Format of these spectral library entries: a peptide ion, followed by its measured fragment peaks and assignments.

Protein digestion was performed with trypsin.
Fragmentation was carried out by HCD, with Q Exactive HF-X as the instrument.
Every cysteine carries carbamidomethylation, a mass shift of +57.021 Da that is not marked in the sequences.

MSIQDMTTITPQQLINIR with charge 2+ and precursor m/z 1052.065
101.07,0.05 [immonium Q]
104.05,0.05 [immonium M]
120.08,0.05
129.10,0.05
133.09,0.04
175.12,0.19 [y1]
201.13,0.06 [internal SI]
203.12,0.13
219.08,0.08 [b2]
231.12,0.09
242.15,0.08 [internal IQ]
244.10,0.12 [internal QD]
266.15,0.04
272.18,0.16
284.16,0.04
288.21,0.07 [y2]
300.93,0.10
314.16,0.16 [b3-H2O]
329.19,0.06 [internal SIQ]
332.17,0.06 [b3]
349.19,0.06
357.18,0.11 [internal IQD]
367.20,0.05
375.14,0.07 [internal QDM]
402.25,0.26 [y3]
426.20,0.05
444.22,0.06 [internal SIQD]
458.18,0.05
460.23,0.07 [b4]
486.17,0.05
515.34,0.11 [y4]
557.25,0.10 [b5-H2O]
575.26,0.17 [b5]
628.42,0.09 [y5]
630.30,0.06
631.29,0.05
640.29,0.05
658.30,0.04
706.30,0.04 [b6]
741.33,0.05
756.48,0.04 [y6]
789.34,0.04 [b7-H2O]
807.34,0.04 [b7]
872.38,0.10
890.39,0.07 [b8-H2O]
946.41,0.05
947.41,0.06
981.60,0.98 [y8]
985.46,0.05
1003.47,0.05 [b9-H2O]
1038.62,0.08
1082.65,1.00 [y9]
1130.53,0.04
1131.54,0.05
1142.64,0.13
1195.73,0.30 [y10]
1260.59,0.05
1296.79,0.35 [y11]
1359.64,0.04
1397.83,0.27 [y12]
1460.72,0.07
1528.86,0.09 [y13]
1643.90,0.11 [y14]
1743.84,0.04
Match confidence: 99%

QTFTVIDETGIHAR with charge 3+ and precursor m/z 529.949
101.07,0.06 [a1]
120.08,1.00 [immonium F]
129.10,0.07
147.11,0.06
155.08,0.12
172.11,0.09
173.13,0.11
175.12,0.24 [y1]
183.08,0.06
185.09,0.07
185.17,0.08
187.07,0.11
199.18,0.07
201.13,0.10
215.14,0.07
221.13,0.07
229.12,0.06
231.12,0.14
260.20,0.07
265.16,0.06
272.16,0.09 [internal TGI]
274.16,0.08
288.21,0.07
296.16,0.14
300.16,0.23
302.15,0.16
303.22,0.14
347.17,0.09
383.22,0.14 [y3]
388.22,0.10
398.21,0.09
413.25,0.06
416.22,0.14
431.24,0.14
443.20,0.08
446.24,0.18
479.76,0.08
481.25,0.15
482.24,0.07
487.78,0.11
501.31,0.08
506.27,0.08 [y9++]
511.29,0.06
523.63,0.08
543.37,0.08
544.32,0.06
545.31,0.37
553.33,0.14 [y5]
559.29,0.06 [b5-H2O]
594.33,0.20
637.36,0.13
643.36,0.18
644.38,0.28
654.38,0.12 [y6]
707.42,0.11
714.40,0.25
757.47,0.13
783.42,0.08 [y7]
828.51,0.06
861.47,0.39
898.45,0.20 [y8]
939.54,0.26
974.55,0.11
1011.54,0.08 [y9]
Match confidence: 99%

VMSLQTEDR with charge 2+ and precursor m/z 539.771
104.05,0.08 [immonium M]
110.07,0.25
120.08,0.08
129.10,0.27
130.09,0.09
136.08,0.17
141.07,0.19
141.10,0.10
143.12,0.09
147.12,0.20
155.12,0.39
158.09,0.12 [y1-NH3]
169.06,0.23
169.10,0.12
173.13,0.11
175.12,0.41 [y1]
183.15,0.07
185.17,0.14
186.09,1.00
186.13,0.13
187.11,0.25
201.13,0.19
203.12,0.52 [a2]
214.12,0.08
215.11,0.09
231.12,0.17 [b2]
240.14,0.15
244.22,0.07
246.13,0.08
264.14,0.07
274.12,0.07
300.14,0.08 [b3-H2O]
318.15,0.09 [b3]
337.16,0.07
363.19,0.26
371.22,0.07
394.22,0.18
476.28,0.08
504.26,0.09
504.76,0.14
520.24,0.13 [y4]
522.25,0.11
530.28,0.11
530.78,0.45
531.27,0.32
536.33,0.08
577.33,0.09
578.33,0.10
648.30,0.21 [y5]
650.37,0.21
661.35,0.07
678.38,0.14
679.38,0.23
703.33,0.11
733.41,0.08
740.42,0.08
761.39,0.12 [y6]
775.40,0.13
787.43,0.18
792.42,0.23
793.42,0.46
848.42,0.67 [y7]
892.49,0.26
979.47,0.11 [y8]
Match confidence: 99%